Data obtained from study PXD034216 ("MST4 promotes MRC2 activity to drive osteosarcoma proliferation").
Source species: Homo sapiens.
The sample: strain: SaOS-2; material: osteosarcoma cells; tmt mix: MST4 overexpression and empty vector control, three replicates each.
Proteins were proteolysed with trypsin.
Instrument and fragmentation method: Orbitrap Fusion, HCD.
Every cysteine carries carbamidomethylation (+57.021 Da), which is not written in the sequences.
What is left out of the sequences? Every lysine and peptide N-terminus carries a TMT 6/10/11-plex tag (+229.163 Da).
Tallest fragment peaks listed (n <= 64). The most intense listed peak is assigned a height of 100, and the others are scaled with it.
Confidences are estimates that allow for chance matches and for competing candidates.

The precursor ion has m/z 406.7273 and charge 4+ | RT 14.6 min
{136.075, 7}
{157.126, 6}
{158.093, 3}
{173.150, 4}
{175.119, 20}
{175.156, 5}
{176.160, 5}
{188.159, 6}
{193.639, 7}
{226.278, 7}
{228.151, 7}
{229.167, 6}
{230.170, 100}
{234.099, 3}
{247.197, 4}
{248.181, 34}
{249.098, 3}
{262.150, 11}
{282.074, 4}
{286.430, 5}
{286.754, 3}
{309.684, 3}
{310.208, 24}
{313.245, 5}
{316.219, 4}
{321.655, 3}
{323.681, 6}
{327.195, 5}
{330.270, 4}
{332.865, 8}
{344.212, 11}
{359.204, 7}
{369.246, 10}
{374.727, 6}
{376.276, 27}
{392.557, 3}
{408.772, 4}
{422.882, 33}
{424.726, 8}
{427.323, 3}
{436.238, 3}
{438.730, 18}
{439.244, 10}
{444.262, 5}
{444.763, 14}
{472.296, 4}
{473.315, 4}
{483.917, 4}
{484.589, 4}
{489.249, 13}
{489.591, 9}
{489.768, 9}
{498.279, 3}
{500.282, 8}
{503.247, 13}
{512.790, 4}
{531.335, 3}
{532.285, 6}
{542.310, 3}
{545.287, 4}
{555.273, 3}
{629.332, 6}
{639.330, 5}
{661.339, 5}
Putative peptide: RMETEESRK 99%
PTMs: only the fixed ones; Calculated mass: 1622.8816 Da; Mass error: -0.9 ppm; Matched intensity: 40%; Backbone bonds with an ion: 6 of 8; Observed mass: 1622.880 Da; Stretches of unproven order: M2-E3, S7-R8
Ion assignments: [(230.170, "cleaved tag"), (376.276, "y1"), (310.208, "y3²⁺"), (438.730, "b5²⁺"), (503.247, "b6²⁺"), (439.244, "y5²⁺"), (489.768, "y6²⁺"), (500.282, "b2-NH3"), (193.639, "b1²⁺"), (323.681, "b3²⁺"), (374.727, "y4²⁺"), (629.332, "b3-NH3"), (545.287, "y7-H2O²⁺")]